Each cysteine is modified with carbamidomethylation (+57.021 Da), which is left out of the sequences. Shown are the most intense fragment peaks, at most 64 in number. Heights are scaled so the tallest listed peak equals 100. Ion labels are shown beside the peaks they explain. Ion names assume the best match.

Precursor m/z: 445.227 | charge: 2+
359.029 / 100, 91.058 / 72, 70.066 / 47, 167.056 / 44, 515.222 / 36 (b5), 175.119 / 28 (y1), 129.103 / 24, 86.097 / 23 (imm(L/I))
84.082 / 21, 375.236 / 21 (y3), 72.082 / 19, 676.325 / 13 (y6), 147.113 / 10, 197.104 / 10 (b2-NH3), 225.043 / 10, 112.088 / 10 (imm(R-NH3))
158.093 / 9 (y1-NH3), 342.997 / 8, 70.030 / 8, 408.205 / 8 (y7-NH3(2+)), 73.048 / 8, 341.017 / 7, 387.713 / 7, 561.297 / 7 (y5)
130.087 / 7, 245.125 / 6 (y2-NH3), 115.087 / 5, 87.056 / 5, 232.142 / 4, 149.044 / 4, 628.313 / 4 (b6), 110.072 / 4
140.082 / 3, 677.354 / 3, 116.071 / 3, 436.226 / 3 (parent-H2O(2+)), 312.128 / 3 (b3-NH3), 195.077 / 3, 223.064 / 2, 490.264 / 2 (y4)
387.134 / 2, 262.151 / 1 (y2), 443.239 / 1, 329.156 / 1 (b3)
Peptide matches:
1. GRDADISR, probability 99%
Modified residues: none
Bonds covered: 6 of 7
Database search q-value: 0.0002

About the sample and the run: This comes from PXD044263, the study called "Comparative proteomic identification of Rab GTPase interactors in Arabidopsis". The specimen is from Arabidopsis thaliana. Digest: trypsin. Acquisition was done on Q Exactive.